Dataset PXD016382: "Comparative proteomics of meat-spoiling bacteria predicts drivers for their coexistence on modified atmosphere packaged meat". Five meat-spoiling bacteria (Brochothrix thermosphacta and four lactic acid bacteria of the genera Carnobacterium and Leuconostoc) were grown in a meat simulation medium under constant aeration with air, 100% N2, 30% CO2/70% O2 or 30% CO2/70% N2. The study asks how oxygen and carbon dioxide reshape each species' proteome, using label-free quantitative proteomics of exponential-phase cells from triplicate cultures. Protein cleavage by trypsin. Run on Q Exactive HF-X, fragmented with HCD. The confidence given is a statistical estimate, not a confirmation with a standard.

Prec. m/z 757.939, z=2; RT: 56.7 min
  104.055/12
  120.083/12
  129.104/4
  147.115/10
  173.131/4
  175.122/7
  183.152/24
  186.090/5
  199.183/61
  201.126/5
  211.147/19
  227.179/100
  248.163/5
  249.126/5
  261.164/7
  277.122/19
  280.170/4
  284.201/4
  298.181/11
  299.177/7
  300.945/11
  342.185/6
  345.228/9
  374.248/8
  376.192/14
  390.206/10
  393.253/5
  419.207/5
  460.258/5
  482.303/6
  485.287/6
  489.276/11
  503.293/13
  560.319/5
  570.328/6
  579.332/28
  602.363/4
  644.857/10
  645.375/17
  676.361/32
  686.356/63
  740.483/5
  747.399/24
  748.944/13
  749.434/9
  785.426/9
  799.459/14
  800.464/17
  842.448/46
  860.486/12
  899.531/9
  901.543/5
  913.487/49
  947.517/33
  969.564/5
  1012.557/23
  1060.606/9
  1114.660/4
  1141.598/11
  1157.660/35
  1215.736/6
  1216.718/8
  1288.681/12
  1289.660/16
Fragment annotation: imm. M = 104.055 | y1-H2O = 129.104 | y1 = 147.115 | int LS-CO = 173.131 | int PL-CO = 183.152 | a2 = 199.183 | int LS = 201.126 | int PL = 211.147 | b2 = 227.179 | y2 = 248.163 | int PLS-H2O = 280.170 | int PLS = 298.181 | int PLSIA = 482.303 | y11-H2O^2 = 570.328 | y11^2 = 579.332 | y12^2 = 644.857 | y6 = 676.361 | y7 = 747.399 | precursor-NH3^2 = 749.434 | y8 = 860.486 | y9 = 947.517 | y10 = 1060.606 | y11 = 1157.660
Likeliest peptide: LLMPLSIAPTTETK (confidence 99%)
Modified residues: none
Chemical formula: C68H119N15O21S
Monoisotopic mass: 1513.8426 Da
Bond coverage: 9 of 13
Taxon: Brochothrix thermosphacta
Order not shown by the fragments: P9-E12
Further peaks fit a co-eluting peptide: ILFEVAGVPEDVAR [z=2] - y1 = 175.122 | y3 = 345.228 | b3 = 374.248 | y4 = 460.258 | b4 = 503.293 | b5 = 602.363 | y6 = 686.356 | y7 = 785.426 | y8 = 842.448 | y9 = 913.487 | y10 = 1012.557 | y11 = 1141.598